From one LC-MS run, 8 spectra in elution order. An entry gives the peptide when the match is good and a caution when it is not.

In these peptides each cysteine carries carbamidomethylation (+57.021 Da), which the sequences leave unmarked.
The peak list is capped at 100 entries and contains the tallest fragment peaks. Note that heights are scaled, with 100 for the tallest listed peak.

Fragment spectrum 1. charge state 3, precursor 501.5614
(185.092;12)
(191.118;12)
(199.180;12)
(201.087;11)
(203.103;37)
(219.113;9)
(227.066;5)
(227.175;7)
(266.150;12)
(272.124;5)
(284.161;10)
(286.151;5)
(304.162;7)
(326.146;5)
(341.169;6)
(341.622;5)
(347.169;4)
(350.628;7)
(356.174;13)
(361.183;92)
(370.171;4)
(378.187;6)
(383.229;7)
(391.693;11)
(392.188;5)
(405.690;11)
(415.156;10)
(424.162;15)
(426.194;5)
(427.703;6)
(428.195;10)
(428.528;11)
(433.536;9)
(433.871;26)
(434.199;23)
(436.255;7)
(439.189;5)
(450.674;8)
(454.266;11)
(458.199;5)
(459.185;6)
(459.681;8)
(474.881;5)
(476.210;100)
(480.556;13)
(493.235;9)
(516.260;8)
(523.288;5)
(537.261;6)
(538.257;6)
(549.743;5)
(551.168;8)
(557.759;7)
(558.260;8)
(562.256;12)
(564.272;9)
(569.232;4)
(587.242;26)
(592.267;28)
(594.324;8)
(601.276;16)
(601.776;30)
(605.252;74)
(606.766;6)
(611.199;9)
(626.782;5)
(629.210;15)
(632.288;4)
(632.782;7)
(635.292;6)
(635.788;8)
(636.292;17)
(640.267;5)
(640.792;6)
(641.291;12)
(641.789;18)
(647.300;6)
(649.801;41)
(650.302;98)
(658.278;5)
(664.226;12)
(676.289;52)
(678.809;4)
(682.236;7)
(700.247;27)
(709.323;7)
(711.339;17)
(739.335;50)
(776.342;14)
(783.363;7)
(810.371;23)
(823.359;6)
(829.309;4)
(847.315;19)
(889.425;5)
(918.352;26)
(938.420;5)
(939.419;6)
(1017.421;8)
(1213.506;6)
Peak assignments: 185.092 [b2-H2O] | 203.103 [b2] | 266.150 [internal PSV-H2O] | 284.161 [internal PSV] | 286.151 [y2-H2O] | 304.162 [y2] | 341.622 [y6-H2O 2+] | 350.628 [y6 2+] | 361.183 [y3] | 383.229 [internal PSVV] | 415.156 [y7-H2O 2+] | 424.162 [y7 2+] | 434.199 [y12 3+] | 450.674 [y8-H2O 2+] | 454.266 [internal PSVVA] | 458.199 [y4-H2O] | 459.185 [y4-NH3] | 459.681 [y8 2+] | 476.210 [y4] | 549.743 [y10-H2O 2+] | 611.199 [y5-H2O] | 629.210 [y5] | 641.789 [y12-H2O 2+] | 682.236 [y6-H2O] | 700.247 [y6] | 829.309 [y7-H2O] | 847.315 [y7] | 918.352 [y8] | 1017.421 [y9]
ID: TTPSVVAFAEDGER, carrying an aluminium ion in place of three protons (+23.958 Da) at an undetermined site
Confidence in the match: 0.90
Lower-ranked matches: none
Source protein: Iron-sulfur cluster biogenesis chaperone, mitochondrial (CTHT_0033740, G0S5V3)

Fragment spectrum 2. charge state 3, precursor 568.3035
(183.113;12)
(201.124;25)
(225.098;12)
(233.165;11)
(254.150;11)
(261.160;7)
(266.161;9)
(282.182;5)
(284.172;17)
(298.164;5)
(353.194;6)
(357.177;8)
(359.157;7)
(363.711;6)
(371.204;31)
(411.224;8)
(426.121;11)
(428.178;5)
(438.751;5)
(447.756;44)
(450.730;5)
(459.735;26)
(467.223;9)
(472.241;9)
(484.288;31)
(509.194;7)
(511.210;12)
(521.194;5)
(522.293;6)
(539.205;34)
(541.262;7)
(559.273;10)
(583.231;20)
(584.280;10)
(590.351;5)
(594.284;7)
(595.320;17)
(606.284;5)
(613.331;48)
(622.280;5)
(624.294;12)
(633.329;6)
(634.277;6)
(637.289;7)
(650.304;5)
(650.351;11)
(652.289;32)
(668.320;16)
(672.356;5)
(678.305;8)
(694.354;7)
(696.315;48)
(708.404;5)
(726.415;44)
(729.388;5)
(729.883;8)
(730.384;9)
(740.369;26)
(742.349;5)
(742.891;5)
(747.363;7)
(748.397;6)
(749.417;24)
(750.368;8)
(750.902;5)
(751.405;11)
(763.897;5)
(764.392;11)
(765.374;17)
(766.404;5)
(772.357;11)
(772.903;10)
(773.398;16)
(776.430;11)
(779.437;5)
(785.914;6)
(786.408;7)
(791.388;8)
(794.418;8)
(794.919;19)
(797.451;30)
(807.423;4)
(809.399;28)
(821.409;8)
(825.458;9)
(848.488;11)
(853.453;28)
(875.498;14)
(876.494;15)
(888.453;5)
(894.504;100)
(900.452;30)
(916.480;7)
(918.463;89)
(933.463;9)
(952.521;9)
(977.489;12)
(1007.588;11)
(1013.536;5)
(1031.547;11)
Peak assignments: 183.113 [b2-H2O] | 201.124 [b2] | 225.098 [internal SH] | 254.150 [b3-H2O] | 266.161 [y2-H2O] | 282.182 [internal IPA] | 284.172 [y2] | 298.164 [y5-H2O 2+] | 353.194 [y3-H2O] | 363.711 [y6 2+] | 371.204 [y3] | 411.224 [internal PALE] | 438.751 [y8-H2O 2+] | 447.756 [y8 2+] | 467.223 [internal EISH] | 484.288 [y4] | 583.231 [b6] | 595.320 [y5-H2O] | 613.331 [y5] | 668.320 [a7] | 678.305 [b7-H2O] | 696.315 [b7] | 708.404 [y6-H2O] | 726.415 [y6] | 742.891 [y14-H2O 2+] | 779.437 [y7-H2O] | 786.408 [y15-H2O 2+] | 791.388 [b8-H2O] | 797.451 [y7] | 809.399 [b8] | 876.494 [y8-H2O] | 894.504 [y8] | 977.489 [b10] | 1007.588 [y9]
ID: ISAATDIIPALEISHK and an aluminium ion in place of three protons (+23.958 Da), position not fixed by the fragments
Confidence in the match: 0.90
Lower-ranked matches: none
Source protein: Mitochondrial heat shock protein 60-like protein (CTHT_0006080, G0RYB3)

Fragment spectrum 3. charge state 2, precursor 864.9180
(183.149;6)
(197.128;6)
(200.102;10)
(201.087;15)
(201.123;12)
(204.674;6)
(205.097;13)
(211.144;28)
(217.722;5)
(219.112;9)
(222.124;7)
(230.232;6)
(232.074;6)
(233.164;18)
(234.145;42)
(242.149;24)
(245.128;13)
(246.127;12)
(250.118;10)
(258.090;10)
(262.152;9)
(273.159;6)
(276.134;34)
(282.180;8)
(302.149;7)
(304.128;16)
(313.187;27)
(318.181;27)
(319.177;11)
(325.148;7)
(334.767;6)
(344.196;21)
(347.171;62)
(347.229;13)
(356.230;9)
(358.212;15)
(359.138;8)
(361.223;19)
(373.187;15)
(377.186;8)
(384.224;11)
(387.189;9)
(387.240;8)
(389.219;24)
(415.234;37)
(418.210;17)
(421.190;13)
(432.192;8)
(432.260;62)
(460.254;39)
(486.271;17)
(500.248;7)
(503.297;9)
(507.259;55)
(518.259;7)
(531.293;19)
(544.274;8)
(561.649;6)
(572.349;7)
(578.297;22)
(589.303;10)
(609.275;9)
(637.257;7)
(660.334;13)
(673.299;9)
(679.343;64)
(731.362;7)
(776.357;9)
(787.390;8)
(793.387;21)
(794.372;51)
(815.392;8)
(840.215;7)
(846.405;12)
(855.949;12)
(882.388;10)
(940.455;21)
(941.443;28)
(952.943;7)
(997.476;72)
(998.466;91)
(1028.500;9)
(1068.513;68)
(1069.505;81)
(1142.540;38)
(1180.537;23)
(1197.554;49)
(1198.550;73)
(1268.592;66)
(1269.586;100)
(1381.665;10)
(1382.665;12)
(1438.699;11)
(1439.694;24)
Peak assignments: 201.087 [internal AE] | 201.123 [internal IS] | 205.097 [internal FG] | 219.112 [internal AF] | 232.074 [internal AC] | 234.145 [y2] | 242.149 [internal GLA] | 262.152 [a3] | 276.134 [internal AFG] | 318.181 [internal FGL] | 319.177 [a4] | 347.171 [b4] | 347.229 [y3] | 389.219 [internal AFGL] | 432.192 [internal ACIS] | 432.260 [a5] | 460.254 [b5] | 503.297 [a6] | 507.259 [y4] | 531.293 [b6] | 578.297 [y5] | 660.334 [b7] | 679.343 [y6] | 731.362 [b8] | 776.357 [y7-H2O] | 794.372 [y7] | 941.443 [y8] | 998.466 [y9] | 1069.505 [y10] | 1180.537 [y11-H2O] | 1198.550 [y11] | 1269.586 [y12] | 1382.665 [y13] | 1439.694 [y14]
ID: AAFGLAEAGFN(+0.98)TACISK
Confidence in the match: 0.95
Lower-ranked matches: none
Modifications: deamidation on N11
Elemental formula: C76H117N19O25S
Theoretical neutral mass: 1727.8189 Da
Precursor mass error: +1.5 ppm
Source protein: Succinate dehydrogenase [ubiquinone] flavoprotein subunit, mitochondrial (CTHT_0057970, G0SCP6)

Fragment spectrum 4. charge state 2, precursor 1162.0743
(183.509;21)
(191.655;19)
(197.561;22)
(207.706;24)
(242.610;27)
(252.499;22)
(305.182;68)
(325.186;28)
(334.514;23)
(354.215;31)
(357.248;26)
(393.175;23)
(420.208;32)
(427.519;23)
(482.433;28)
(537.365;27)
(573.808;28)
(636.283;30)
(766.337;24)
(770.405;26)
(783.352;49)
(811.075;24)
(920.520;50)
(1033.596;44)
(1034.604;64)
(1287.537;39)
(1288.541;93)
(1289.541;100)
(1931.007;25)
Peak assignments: 305.182 [y3] | 325.186 [internal PLN] | 354.215 [b4] | 420.208 [y4] | 636.283 [y6] | 783.352 [y7] | 920.520 [b9] | 1033.596 [b10] | 1034.604 [b10 13C] | 1287.537 [y11] | 1288.541 [y11 13C] | 1289.541 [y11 13C2]
ID: KGPAPLNLEIPEYDFSEDGTK selected as M+3
Confidence in the match: 0.90
Lower-ranked matches: none
Modifications: none
Elemental formula: C104H158N24O36
Theoretical neutral mass: 2319.1271 Da
Source protein: Cytochrome b-c1 complex subunit Rieske, mitochondrial (CTHT_0036520, G0S7E0)

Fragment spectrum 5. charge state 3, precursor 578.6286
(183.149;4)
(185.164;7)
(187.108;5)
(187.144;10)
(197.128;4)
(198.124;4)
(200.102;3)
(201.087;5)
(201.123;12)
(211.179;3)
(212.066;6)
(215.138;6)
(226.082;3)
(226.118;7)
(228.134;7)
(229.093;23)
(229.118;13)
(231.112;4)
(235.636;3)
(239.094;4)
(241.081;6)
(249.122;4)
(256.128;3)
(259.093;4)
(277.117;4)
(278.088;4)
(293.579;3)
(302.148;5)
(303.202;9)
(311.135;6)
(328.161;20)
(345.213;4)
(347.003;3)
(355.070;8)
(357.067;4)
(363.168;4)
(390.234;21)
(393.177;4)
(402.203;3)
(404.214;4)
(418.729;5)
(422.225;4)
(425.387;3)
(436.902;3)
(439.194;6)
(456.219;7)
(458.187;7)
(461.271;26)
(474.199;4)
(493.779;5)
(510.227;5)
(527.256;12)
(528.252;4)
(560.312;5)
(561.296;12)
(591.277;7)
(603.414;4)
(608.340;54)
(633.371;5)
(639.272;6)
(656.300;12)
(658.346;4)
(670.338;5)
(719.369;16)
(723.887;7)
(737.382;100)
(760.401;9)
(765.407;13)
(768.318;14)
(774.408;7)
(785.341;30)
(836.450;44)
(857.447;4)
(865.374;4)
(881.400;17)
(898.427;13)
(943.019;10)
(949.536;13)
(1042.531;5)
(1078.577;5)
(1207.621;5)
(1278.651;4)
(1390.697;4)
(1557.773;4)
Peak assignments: 187.108 [y4-NH3 2+] | 200.102 [internal QA] | 201.087 [internal AE] | 201.123 [internal VE-CO] | 212.066 [b2-NH3] | 228.134 [internal VQ] | 229.093 [b2] | 229.118 [internal VE] | 241.081 [internal EE-H2O] | 249.122 [internal EF-CO] | 259.093 [internal EE] | 277.117 [internal EF] | 303.202 [y3] | 311.135 [b3-NH3] | 328.161 [b3] | 363.168 [internal FASG] | 390.234 [y4] | 418.729 [y8 2+] | 439.194 [b4-NH3] | 456.219 [b4] | 458.187 [internal QAEE] | 461.271 [y5] | 510.227 [b5-NH3] | 527.256 [b5] | 608.340 [y6] | 639.272 [b6-NH3] | 656.300 [b6] | 719.369 [y7-H2O] | 737.382 [y7] | 768.318 [b7-NH3] | 785.341 [b7] | 836.450 [y8] | 881.400 [b8-NH3] | 898.427 [b8] | 949.536 [y9] | 1078.577 [y10] | 1207.621 [y11] | 1278.651 [y12]
ID: NNVQAEELVEFASGVK
Confidence in the match: 0.99
Lower-ranked matches: none
Modifications: none
Elemental formula: C75H120N20O27
Theoretical neutral mass: 1732.8632 Da
Precursor mass error: +0.5 ppm
Source protein: ATP synthase subunit alpha (CTHT_0073120, G0SHR7)

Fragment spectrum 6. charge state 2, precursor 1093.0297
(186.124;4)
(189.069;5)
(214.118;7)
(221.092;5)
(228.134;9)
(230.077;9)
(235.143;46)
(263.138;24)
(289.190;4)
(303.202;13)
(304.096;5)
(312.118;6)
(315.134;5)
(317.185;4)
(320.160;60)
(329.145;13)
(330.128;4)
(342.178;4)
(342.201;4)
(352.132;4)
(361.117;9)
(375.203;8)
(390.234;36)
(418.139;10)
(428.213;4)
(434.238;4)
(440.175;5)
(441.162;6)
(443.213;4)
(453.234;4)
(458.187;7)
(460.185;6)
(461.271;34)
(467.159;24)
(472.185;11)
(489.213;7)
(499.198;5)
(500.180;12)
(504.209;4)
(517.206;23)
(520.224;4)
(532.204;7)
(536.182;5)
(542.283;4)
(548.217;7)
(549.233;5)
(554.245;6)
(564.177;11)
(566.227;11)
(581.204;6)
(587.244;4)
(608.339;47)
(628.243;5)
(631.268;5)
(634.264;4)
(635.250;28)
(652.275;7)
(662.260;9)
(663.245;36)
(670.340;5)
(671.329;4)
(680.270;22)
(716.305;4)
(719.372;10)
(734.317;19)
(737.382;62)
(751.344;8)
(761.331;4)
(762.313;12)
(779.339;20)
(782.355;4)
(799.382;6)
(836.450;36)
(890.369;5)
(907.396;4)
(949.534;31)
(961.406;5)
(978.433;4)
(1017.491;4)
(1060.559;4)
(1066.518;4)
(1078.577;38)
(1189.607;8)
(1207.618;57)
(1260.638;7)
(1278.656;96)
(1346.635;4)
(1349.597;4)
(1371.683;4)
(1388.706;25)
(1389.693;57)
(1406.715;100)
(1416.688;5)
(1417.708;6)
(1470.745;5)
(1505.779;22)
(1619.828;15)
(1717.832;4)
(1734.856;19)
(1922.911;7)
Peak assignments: 186.124 [internal NV-CO] | 189.069 [internal GM] | 214.118 [internal NV] | 221.092 [internal YG] | 228.134 [internal VQ] | 230.077 [internal N(+0.98)N] | 235.143 [a2] | 263.138 [b2] | 303.202 [y3] | 304.096 [internal GMN(+0.98)] | 312.118 [internal AEE-H2O] | 320.160 [b3] | 329.145 [internal N(+0.98)NV] | 330.128 [internal AEE] | 342.178 [internal NVQ] | 342.201 [internal ELV] | 352.132 [internal YGM] | 361.117 [internal MN(+0.98)N] | 390.234 [y4] | 418.139 [internal GMN(+0.98)N] | 428.213 [internal VQAE] | 443.213 [internal AEEL] | 458.187 [internal QAEE] | 460.185 [internal MN(+0.98)NV] | 461.271 [y5] | 467.159 [internal YGMN(+0.98)] | 548.217 [b5-H2O] | 566.227 [b5] | 608.339 [y6] | 652.275 [a6] | 662.260 [b6-H2O] | 663.245 [b6-NH3] | 680.270 [b6] | 719.372 [y7-H2O] | 737.382 [y7] | 751.344 [a7] | 761.331 [b7-H2O] | 762.313 [b7-NH3] | 779.339 [b7] | 836.450 [y8] | 890.369 [b8-NH3] | 907.396 [b8] | 949.534 [y9] | 961.406 [b9-NH3] | 978.433 [b9] | 1060.559 [y10-H2O] | 1078.577 [y10] | 1189.607 [y11-H2O] | 1207.618 [y11] | 1260.638 [y12-H2O] | 1278.656 [y12] | 1349.597 [b12] | 1388.706 [y13-H2O] | 1389.693 [y13-NH3] | 1406.715 [y13] | 1505.779 [y14] | 1619.828 [y15] | 1717.832 [y16-NH3] | 1734.856 [y16] | 1922.911 [y18]
ID: VYGMN(+0.98)NVQAEELVEFASGVK
Confidence in the match: 0.99
Lower-ranked matches: none
Modifications: deamidation on N5
Elemental formula: C96H149N23O33S
Theoretical neutral mass: 2184.0409 Da
Precursor mass error: +1.8 ppm
Source protein: ATP synthase subunit alpha (CTHT_0073120, G0SHR7)

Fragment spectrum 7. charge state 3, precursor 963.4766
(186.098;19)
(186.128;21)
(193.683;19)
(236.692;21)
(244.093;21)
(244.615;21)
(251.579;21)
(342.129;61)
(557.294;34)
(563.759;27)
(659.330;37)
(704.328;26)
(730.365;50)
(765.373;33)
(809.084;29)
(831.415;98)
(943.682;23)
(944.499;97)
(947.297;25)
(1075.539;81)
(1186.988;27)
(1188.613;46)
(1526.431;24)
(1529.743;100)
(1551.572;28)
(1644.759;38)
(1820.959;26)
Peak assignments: 244.093 [internal NE] | 342.129 [internal DPE] | 557.294 [b5] | 659.330 [y6] | 730.365 [y7] | 765.373 [y14 2+] | 831.415 [y8] | 944.499 [y9] | 1075.539 [y10] | 1188.613 [y11] | 1529.743 [y14] | 1644.759 [y15]
ID: LSLNEPYTVAGVDPEDLMLTACLAAS(-18.01)R
Confidence in the match: 0.35
Lower-ranked matches: none

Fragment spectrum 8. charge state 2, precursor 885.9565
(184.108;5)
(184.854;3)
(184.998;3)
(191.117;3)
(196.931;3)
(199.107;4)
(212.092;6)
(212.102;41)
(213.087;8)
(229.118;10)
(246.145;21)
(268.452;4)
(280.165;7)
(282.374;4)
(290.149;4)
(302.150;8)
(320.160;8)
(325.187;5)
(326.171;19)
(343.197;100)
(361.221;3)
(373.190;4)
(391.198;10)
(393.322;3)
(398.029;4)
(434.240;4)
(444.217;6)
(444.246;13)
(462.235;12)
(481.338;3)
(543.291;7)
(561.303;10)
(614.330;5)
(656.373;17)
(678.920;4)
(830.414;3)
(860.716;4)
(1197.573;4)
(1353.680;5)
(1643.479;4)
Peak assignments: 184.108 [internal PN-CO] | 199.107 [internal TP] | 212.102 [internal PN] | 229.118 [y2-NH3] | 246.145 [y2] | 290.149 [internal FAA] | 302.150 [b3-H2O] | 320.160 [b3] | 325.187 [y3-H2O] | 326.171 [y3-NH3] | 343.197 [y3] | 373.190 [b4-H2O] | 391.198 [b4] | 434.240 [a5] | 444.246 [y4] | 462.235 [b5] | 543.291 [b6-H2O] | 561.303 [b6] | 614.330 [b7-H2O]
ID: ATFAAVANTYGFLTPNL
Confidence in the match: 0.90
Lower-ranked matches: none
Modifications: none
Elemental formula: C83H123N19O24
Theoretical neutral mass: 1769.8988 Da
Precursor mass error: -0.2 ppm
Source protein: Small ribosomal subunit protein uS5 (CTHT_0047910, G0SAV4)

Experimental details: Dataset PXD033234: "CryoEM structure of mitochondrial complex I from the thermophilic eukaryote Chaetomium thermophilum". Sample species: Thermochaetoides thermophila. Sample details: material: purified mitochondrial complex I. Proteolysis: trypsin. Acquisition: HCD on Orbitrap Fusion Lumos.